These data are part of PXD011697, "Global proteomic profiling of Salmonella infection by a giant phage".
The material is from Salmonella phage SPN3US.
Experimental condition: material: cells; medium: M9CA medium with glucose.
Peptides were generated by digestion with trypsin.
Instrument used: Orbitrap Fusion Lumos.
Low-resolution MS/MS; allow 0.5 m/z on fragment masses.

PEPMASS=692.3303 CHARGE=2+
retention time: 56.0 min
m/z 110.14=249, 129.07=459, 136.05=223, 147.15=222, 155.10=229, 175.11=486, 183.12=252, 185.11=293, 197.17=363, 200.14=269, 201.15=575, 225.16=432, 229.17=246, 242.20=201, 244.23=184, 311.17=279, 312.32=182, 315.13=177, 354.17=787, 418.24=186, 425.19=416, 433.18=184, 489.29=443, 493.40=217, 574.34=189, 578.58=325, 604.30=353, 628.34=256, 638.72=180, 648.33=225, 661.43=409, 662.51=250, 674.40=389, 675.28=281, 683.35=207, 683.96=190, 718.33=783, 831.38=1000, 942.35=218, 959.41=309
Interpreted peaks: 175.11 = y1 | 418.24 = y3 | 489.29 = y4 | 604.30 = y5 | 718.33 = y6 | 831.38 = y7 | 959.41 = y8 | 225.16 = b2 | 354.17 = b3 | 425.19 = b4 | 942.35 = y8-17 | 648.33 = b6-18 | 197.17 = a2 | 683.35 = prec-18^2
Best candidate: (-17.03)-QLEAQLNDANER - 99%
Calculated mass: 1382.6426 Da; Explained intensity: 47%; Cleavages seen: 9 of 11; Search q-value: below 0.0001; Order taken from the database: Q1-L2, N10-E11